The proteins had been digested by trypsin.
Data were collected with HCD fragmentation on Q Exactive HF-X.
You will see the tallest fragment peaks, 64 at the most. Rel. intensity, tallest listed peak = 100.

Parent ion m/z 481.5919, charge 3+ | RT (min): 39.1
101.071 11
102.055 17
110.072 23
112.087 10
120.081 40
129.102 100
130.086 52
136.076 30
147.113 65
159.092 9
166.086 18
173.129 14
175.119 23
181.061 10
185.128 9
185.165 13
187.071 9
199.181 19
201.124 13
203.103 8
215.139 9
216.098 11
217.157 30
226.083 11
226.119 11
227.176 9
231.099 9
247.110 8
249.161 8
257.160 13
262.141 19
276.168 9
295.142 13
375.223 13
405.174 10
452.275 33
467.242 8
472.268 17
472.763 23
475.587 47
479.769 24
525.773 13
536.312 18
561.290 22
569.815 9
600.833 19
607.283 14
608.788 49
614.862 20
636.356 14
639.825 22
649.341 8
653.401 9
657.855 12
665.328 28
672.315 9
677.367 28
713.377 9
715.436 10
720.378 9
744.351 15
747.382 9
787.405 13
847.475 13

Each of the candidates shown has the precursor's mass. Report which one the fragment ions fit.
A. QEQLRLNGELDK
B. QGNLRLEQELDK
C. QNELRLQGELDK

Answer: C, QNELRLQGELDK. Matches (b and y ions) = 6 for A, 4 for B and 8 for C.

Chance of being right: 99%
Fragment assignments: y1-18 at 129.10 | y1 at 147.11 | y1-17 at 130.09 | precursor-18(3+) at 475.59 | y8(2+) at 479.77 | y5 at 561.29 | b11-18(2+) at 639.83 | y10(2+) at 600.83 | y2 at 262.14 | y9(2+) at 536.31 | imm E at 102.06 | b9-18(2+) at 525.77 | y3 at 375.22 | y11(2+) at 657.86 | b2-17 at 226.08 | a1 at 101.07 | imm R-17 at 112.09 | y6-17 at 672.32 | y11-17(2+) at 649.34